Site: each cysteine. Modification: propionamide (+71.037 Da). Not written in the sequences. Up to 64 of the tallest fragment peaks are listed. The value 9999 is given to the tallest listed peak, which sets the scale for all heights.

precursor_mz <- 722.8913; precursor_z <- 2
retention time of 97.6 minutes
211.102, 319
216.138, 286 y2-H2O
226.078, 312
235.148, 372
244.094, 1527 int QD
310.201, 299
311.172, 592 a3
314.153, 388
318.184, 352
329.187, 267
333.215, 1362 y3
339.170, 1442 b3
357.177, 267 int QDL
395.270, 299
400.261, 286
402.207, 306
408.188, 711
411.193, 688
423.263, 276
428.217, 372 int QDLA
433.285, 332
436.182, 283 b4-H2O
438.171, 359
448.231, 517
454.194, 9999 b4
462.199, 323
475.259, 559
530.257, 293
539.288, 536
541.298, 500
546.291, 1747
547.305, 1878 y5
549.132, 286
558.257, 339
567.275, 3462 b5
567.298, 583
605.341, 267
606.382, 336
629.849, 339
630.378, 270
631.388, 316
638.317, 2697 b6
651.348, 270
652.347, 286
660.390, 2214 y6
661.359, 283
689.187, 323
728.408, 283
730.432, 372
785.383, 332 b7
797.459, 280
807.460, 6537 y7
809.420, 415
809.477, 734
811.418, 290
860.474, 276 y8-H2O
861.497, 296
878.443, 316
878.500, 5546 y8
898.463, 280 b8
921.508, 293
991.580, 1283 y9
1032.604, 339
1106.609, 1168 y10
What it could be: {"[-18.0106]-EVQDLAFLDVVSK": "75%"}

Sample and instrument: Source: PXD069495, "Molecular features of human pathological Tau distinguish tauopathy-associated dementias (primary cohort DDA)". The sample was prepared from Homo sapiens. Experimental condition: material: cerebral cortex; clinical group: chronic traumatic encephalopathy; extract: sarkosyl-insoluble fraction. Digestion of the proteins employed trypsin. Note that the instrument was timsTOF Pro.